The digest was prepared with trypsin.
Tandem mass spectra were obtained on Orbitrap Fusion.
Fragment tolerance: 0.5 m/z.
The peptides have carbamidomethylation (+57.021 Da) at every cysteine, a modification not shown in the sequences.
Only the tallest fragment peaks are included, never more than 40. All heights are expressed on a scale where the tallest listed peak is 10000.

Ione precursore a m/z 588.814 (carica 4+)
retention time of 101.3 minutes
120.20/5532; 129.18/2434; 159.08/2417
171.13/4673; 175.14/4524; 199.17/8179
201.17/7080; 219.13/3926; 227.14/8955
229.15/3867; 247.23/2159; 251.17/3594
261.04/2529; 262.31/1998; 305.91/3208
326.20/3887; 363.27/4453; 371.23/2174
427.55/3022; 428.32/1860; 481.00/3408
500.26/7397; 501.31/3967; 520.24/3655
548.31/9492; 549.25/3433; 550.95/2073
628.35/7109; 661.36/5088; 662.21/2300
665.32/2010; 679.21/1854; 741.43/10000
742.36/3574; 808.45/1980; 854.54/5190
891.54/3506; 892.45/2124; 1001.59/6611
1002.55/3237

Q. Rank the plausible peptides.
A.
  EGELHLFTPEVVFLLQHSTR (confidence 99%)

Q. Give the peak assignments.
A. 120.20 = immonium F | 159.08 = a2 | 175.14 = y1 | 363.27 = y3 | 371.23 = y6++ | 500.26 = y4 | 548.31 = b5-H2O | 549.25 = b5-H2O 13C | 550.95 = y9++ | 628.35 = y5 | 661.36 = b6-H2O | 662.21 = b6-H2O 13C | 665.32 = y11++ | 741.43 = y6 | 742.36 = y6 13C | 808.45 = b7-H2O | 854.54 = y7 | 1001.59 = y8 | 1002.55 = y8 13C

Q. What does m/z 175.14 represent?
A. It is y1 at m/z 175.14: the last residue (R), charge 1+.